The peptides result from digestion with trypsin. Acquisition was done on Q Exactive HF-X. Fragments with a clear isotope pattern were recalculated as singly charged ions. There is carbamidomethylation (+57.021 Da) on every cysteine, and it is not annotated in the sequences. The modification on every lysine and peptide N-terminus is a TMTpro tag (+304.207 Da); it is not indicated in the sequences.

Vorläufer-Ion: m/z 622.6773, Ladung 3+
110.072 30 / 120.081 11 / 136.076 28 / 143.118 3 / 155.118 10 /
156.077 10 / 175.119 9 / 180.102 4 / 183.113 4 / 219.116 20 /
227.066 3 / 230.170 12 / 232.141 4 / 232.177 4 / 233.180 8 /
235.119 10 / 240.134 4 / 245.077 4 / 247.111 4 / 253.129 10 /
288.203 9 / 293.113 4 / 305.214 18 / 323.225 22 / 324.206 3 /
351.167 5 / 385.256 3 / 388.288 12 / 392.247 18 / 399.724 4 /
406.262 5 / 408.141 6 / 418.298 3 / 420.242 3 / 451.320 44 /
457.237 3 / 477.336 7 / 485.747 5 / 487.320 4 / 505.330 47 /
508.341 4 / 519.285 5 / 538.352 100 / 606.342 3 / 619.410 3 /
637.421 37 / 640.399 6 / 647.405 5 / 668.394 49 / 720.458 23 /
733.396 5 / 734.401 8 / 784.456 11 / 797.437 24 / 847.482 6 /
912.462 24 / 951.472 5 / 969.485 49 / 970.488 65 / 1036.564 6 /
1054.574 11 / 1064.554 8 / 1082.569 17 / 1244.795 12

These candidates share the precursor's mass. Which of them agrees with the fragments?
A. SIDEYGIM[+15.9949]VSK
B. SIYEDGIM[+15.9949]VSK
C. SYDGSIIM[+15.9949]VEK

Answer: B (SIYEDGIM[+15.9949]VSK).

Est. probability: 99%
Peak identities:
mz,ion
538.352,y2
969.485,b6
668.394,b3
505.330,b2
451.320,y1
637.421,y3
136.076,imm(Y)
797.437,b4
912.462,b5
720.458,y4-64
219.116,int(M[+15.9949]V-28)
392.247,b1
305.214,whole tag
1082.569,b7
1054.574,a7
784.456,y4
1064.554,b7-18
477.336,a2
640.399,a3
408.141,int(YED)
951.472,b6-18
487.320,b2-18
245.077,int(ED)
247.111,int(M[+15.9949]V)
293.113,int(YE)
227.066,int(ED-18)
619.410,y3-18